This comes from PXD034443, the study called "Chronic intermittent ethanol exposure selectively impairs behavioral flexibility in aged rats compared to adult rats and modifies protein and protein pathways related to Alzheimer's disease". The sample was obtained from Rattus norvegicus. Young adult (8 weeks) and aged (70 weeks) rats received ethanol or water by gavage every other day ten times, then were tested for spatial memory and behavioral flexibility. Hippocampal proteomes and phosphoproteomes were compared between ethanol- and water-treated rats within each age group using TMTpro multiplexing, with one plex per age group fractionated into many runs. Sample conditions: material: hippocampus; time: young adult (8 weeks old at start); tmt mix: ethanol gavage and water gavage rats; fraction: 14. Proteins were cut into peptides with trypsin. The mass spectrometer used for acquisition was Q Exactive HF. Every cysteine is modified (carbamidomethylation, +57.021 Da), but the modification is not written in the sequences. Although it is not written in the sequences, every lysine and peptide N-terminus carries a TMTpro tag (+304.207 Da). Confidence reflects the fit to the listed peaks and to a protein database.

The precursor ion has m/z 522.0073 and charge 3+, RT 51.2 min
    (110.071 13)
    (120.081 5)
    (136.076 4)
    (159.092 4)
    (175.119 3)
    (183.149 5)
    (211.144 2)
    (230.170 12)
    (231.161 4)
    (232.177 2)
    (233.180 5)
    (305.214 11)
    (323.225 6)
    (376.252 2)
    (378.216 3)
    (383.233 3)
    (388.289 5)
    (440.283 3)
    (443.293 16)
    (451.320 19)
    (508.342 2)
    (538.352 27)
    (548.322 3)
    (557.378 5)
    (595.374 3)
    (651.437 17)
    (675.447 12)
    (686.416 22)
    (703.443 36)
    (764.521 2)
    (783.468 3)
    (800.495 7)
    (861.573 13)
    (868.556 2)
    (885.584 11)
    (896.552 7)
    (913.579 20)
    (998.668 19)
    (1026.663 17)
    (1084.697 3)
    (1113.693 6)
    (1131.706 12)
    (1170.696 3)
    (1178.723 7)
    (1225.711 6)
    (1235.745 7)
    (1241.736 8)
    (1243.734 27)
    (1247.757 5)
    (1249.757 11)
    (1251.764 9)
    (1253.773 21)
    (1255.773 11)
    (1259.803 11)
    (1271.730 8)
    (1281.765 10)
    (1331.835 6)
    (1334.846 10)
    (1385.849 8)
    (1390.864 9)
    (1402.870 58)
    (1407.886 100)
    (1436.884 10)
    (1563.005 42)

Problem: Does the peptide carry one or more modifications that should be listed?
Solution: Modifications to report: none.

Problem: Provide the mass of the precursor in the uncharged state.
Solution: 1563.000 Da, from (m/z − 1.00728) × 3.

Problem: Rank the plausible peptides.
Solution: RLEPIISK
Estimated probability: 99%

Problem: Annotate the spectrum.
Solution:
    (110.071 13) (?)
    (120.081 5) (?)
    (136.076 4) (?)
    (159.092 4) (?)
    (175.119 3) (?)
    (183.149 5) (?)
    (211.144 2) (?)
    (230.170 12) (?)
    (231.161 4) (b1^2)
    (232.177 2) (?)
    (233.180 5) (?)
    (305.214 11) (tag ion)
    (323.225 6) (?)
    (376.252 2) (?)
    (378.216 3) (?)
    (383.233 3) (?)
    (388.289 5) (?)
    (440.283 3) (?)
    (443.293 16) (?)
    (451.320 19) (y1)
    (508.342 2) (?)
    (538.352 27) (y2)
    (548.322 3) (?)
    (557.378 5) (b2-NH3)
    (595.374 3) (?)
    (651.437 17) (y3)
    (675.447 12) (a3)
    (686.416 22) (b3-NH3)
    (703.443 36) (b3)
    (764.521 2) (y4)
    (783.468 3) (b4-NH3)
    (800.495 7) (b4)
    (861.573 13) (y5)
    (868.556 2) (?)
    (885.584 11) (a5)
    (896.552 7) (b5-NH3)
    (913.579 20) (b5)
    (998.668 19) (a6)
    (1026.663 17) (b6)
    (1084.697 3) (?)
    (1113.693 6) (b7)
    (1131.706 12) (?)
    (1170.696 3) (?)
    (1178.723 7) (?)
    (1225.711 6) (?)
    (1235.745 7) (?)
    (1241.736 8) (?)
    (1243.734 27) (?)
    (1247.757 5) (?)
    (1249.757 11) (?)
    (1251.764 9) (?)
    (1253.773 21) (?)
    (1255.773 11) (?)
    (1259.803 11) (?)
    (1271.730 8) (?)
    (1281.765 10) (?)
    (1331.835 6) (?)
    (1334.846 10) (?)
    (1385.849 8) (?)
    (1390.864 9) (?)
    (1402.870 58) (?)
    (1407.886 100) (?)
    (1436.884 10) (?)
    (1563.005 42) (?)

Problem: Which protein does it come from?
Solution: Aldehyde oxidase 1 (Aox1, Q9Z0U5), residues 1104 to 1111.